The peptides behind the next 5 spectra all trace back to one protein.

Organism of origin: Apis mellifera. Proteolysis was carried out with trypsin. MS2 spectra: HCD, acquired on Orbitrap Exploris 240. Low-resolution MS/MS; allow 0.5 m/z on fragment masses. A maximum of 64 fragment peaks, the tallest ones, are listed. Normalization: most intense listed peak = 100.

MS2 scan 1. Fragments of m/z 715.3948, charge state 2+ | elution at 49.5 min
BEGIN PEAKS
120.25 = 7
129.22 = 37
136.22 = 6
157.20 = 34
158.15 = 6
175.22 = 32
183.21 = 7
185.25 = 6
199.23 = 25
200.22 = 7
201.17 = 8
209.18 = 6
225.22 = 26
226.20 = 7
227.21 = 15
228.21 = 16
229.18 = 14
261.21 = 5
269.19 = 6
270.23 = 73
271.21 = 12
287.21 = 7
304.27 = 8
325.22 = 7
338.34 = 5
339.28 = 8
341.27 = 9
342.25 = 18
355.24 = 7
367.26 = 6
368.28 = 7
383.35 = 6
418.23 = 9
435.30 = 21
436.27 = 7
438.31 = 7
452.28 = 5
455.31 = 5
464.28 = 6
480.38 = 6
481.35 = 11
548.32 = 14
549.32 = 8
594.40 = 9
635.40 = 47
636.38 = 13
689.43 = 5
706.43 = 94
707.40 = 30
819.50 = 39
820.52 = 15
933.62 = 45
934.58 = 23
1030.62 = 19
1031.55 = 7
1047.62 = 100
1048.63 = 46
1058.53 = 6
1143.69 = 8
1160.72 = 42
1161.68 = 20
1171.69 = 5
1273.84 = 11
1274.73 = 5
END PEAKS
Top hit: GVLLNNLASLMER
Reliability: 0.99
Could also be: n/a
Matched peaks:
  175.22 y1 +R
  304.27 y2 +E
  435.30 y3 +M
  548.32 y4 +L
  635.40 y5 +S
  819.50 y7 +LA
  933.62 y8 +N
  1047.62 y9 +N
  1160.72 y10 +L
  1273.84 y11 +L
  157.20 b2 +GV
  270.23 b3 +L
  383.35 b4 +L
  287.21 y2-NH3
  418.23 y3-NH3
  689.43 y6-NH3
  1030.62 y9-NH3
  1143.69 y10-NH3
  480.38 b5-NH3
  594.40 b6-NH3
  129.22 a2
  436.27 y3 iso1
  636.38 y5 iso1
  820.52 y7 iso1
  934.58 y8 iso1
  1031.55 y9-NH3 iso1
  1048.63 y9 iso1
  1161.68 y10 iso1
  1274.73 y11 iso1

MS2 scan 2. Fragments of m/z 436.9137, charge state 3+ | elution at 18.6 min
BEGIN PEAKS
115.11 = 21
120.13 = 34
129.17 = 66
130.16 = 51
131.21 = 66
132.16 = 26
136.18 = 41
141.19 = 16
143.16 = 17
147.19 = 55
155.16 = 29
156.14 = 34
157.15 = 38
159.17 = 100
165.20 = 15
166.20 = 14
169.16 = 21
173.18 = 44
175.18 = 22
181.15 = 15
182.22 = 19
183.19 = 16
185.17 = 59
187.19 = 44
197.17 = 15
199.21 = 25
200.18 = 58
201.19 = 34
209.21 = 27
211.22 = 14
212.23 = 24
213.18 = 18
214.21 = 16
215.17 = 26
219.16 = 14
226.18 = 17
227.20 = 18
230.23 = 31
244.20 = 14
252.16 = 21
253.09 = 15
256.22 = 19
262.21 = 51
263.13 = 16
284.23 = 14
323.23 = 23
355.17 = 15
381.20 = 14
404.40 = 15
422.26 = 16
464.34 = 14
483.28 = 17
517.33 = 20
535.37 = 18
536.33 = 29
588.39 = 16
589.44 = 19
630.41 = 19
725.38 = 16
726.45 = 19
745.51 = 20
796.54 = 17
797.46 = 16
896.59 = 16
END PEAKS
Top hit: TGAALVAHNLVDK
Reliability: 0.99
Could also be: n/a
Matched peaks:
  147.19 y1 +K
  262.21 y2 +D
  588.39 y5 +NLV
  725.38 y6 +H
  796.54 y7 +A
  159.17 b2 +TG
  230.23 b3 +A
  129.17 y1-H2O
  244.20 y2-H2O
  141.19 b2-H2O
  212.23 b3-H2O
  131.21 a2

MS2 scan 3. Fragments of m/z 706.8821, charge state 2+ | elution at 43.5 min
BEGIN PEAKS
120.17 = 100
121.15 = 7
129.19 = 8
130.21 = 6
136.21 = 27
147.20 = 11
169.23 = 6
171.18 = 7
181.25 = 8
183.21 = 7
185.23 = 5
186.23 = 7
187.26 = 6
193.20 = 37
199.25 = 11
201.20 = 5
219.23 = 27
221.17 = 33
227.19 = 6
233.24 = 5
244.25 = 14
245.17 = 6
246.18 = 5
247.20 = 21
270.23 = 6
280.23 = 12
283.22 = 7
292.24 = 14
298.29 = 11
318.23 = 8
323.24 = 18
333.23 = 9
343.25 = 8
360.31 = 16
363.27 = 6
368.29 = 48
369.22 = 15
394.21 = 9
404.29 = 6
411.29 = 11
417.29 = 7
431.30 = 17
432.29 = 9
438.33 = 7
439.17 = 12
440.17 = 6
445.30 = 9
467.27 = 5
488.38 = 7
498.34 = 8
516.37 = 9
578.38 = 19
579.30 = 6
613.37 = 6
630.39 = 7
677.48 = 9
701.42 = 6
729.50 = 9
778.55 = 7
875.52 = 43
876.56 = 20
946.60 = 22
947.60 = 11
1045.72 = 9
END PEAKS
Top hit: GYFVAPTVFANVK
Reliability: 0.99
Could also be: n/a
Matched peaks:
  147.20 y1 +K
  360.31 y3 +NV
  431.30 y4 +A
  578.38 y5 +F
  677.48 y6 +V
  778.55 y7 +T
  875.52 y8 +P
  438.33 y8^2
  946.60 y9 +A
  1045.72 y10 +V
  221.17 b2 +GY
  368.29 b3 +F
  467.27 b4 +V
  129.19 y1-H2O
  343.25 y3-NH3
  193.20 a2
  120.17 immonium F
  136.21 immonium Y
  369.22 b3 iso1
  579.30 y5 iso1
  876.56 y8 iso1
  947.60 y9 iso1

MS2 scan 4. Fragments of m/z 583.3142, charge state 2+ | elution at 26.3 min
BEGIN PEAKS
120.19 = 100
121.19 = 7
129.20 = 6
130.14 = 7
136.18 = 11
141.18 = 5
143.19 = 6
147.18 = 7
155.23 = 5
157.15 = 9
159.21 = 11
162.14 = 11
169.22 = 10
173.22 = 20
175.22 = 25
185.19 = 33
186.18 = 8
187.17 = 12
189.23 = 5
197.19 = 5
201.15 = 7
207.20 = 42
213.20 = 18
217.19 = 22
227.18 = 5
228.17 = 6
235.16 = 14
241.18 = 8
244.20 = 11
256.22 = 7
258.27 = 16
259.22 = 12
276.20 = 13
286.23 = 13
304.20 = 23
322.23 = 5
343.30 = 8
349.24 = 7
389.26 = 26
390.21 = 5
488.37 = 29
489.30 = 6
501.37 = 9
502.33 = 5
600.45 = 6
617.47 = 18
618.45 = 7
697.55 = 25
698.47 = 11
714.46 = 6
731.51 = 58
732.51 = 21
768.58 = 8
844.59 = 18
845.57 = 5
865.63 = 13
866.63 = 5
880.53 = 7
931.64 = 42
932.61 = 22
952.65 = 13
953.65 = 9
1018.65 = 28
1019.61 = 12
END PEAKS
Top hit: FSSLNEVITR
Reliability: 0.99
Could also be: n/a
Matched peaks:
  175.22 y1 +R
  276.20 y2 +T
  389.26 y3 +I
  488.37 y4 +V
  617.47 y5 +E
  731.51 y6 +N
  844.59 y7 +L
  931.64 y8 +S
  1018.65 y9 +S
  235.16 b2 +FS
  322.23 b3 +S
  157.15 y1-H2O
  258.27 y2-H2O
  600.45 y5-NH3
  714.46 y6-NH3
  217.19 b2-H2O
  304.20 b3-H2O
  207.20 a2
  390.21 y3 iso1
  489.30 y4 iso1
  618.45 y5 iso1
  732.51 y6 iso1
  845.57 y7 iso1
  932.61 y8 iso1
  1019.61 y9 iso1

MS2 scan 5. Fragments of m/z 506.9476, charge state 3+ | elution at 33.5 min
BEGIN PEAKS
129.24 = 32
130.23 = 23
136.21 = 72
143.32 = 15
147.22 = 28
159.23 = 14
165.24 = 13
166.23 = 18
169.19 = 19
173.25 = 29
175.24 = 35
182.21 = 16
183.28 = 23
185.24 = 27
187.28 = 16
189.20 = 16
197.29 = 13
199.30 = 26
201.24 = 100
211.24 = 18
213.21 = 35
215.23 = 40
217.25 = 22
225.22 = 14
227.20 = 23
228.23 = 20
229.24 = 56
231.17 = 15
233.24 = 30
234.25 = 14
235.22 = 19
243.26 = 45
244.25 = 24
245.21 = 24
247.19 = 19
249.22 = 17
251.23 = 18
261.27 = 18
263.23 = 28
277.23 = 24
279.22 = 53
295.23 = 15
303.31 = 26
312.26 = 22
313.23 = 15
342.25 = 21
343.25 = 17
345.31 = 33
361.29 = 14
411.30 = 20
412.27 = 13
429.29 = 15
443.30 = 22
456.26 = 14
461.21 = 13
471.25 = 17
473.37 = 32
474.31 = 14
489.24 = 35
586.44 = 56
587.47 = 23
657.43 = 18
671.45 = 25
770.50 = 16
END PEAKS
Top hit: DIDKANYIIQGLR
Reliability: 0.98
Could also be: n/a
Matched peaks:
  175.24 y1 +R
  345.31 y3 +GL
  473.37 y4 +Q
  586.44 y5 +I
  489.24 y8^2 +NYI
  229.24 b2 +DI
  657.43 b6
  201.24 a2
  136.21 immonium Y
  587.47 y5 iso1

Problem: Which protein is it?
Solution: Aldehyde dehydrogenase, mitochondrial (550687, A0A7M7R7A7).

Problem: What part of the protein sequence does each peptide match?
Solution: GVLLNNLASLMER (96-108), TGAALVAHNLVDK (238-250), GYFVAPTVFANVK (388-400), FSSLNEVITR (420-429), DIDKANYIIQGLR (445-457).

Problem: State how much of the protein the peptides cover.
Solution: 62 of 510 residues; coverage 12%.